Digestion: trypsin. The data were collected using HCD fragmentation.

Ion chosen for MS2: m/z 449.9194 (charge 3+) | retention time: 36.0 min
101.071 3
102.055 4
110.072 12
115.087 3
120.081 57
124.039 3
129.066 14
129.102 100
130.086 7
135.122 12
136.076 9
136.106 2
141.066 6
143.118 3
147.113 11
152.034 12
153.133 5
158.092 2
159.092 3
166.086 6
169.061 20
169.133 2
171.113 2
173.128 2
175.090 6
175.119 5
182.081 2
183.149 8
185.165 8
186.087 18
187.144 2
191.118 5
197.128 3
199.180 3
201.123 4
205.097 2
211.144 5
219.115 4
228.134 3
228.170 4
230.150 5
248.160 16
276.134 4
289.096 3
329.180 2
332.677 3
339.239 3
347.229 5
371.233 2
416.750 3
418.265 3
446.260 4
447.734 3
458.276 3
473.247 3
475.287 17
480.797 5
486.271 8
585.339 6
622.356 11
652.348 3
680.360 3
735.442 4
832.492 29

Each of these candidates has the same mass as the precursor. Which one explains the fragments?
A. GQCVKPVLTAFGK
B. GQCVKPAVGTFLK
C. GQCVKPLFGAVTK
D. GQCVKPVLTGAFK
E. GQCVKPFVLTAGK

Chosen: C (GQCVKPLFGAVTK).

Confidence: firm
Annotated peaks: 101.07 (imm Q); 120.08 (imm F); 129.07 (internal-GA); 129.10 (y1-H2O); 130.09 (y1-NH3); 143.12 (internal-AV-CO); 147.11 (y1); 158.09 (a2); 169.06 (b2-NH3); 171.11 (internal-AV); 183.15 (internal-PL-CO); 186.09 (b2); 201.12 (y4-NH3++); 205.10 (internal-FG); 211.14 (internal-PL); 228.13 (internal-GAV); 228.17 (internal-VK); 230.15 (y2-H2O); 248.16 (y2); 276.13 (internal-FGA); 289.10 (b3); 329.18 (internal-GAVT); 339.24 (internal-KPL); 347.23 (y3); 416.75 (y8++); 418.27 (y4); 475.29 (y5); 480.80 (y9++); 486.27 (internal-PLFGA); 585.34 (internal-PLFGAV); 622.36 (y6); 735.44 (y7); 832.49 (y8)